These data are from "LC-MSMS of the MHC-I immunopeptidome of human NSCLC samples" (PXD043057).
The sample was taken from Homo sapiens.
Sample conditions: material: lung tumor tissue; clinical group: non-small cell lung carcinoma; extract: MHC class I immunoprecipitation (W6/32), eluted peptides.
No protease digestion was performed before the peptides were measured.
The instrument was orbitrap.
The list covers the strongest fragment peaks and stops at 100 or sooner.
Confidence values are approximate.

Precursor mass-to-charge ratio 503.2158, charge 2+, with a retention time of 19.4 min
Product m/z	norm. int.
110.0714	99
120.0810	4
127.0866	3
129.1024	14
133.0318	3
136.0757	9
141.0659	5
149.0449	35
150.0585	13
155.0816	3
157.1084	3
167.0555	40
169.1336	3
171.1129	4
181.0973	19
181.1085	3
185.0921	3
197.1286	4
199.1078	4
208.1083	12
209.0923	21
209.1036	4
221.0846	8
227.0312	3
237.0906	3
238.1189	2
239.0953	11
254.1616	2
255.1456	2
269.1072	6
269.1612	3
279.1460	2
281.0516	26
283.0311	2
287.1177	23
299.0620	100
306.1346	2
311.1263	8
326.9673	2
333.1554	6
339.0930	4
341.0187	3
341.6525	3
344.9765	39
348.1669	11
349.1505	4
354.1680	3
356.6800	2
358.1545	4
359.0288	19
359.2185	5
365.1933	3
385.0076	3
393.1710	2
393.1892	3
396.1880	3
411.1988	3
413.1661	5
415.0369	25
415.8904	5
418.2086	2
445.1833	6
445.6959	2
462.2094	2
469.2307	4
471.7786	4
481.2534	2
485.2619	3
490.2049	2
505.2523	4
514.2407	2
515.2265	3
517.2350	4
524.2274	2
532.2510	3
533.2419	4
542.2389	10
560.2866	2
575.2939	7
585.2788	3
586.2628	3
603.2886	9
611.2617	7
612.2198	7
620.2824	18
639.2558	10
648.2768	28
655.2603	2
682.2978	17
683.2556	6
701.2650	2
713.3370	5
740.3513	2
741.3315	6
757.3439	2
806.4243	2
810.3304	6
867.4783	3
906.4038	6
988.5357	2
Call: RTDSGMHAM [85%] / another sequence or form [15%]
Mods: none; Calculated mass: 1004.4168 Da; Explained intensity: 19%; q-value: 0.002; Protein match: Protein phosphatase Slingshot homolog 2 (SSH2, Q76I76); Order not fixed by the main ion series: R1-G5
Peak assignments:
110.0714,Imm-H
150.0585,y1+
358.1545,y3+
393.1710,b7++
517.2350,b5+
620.2824,a6+
648.2768,b6+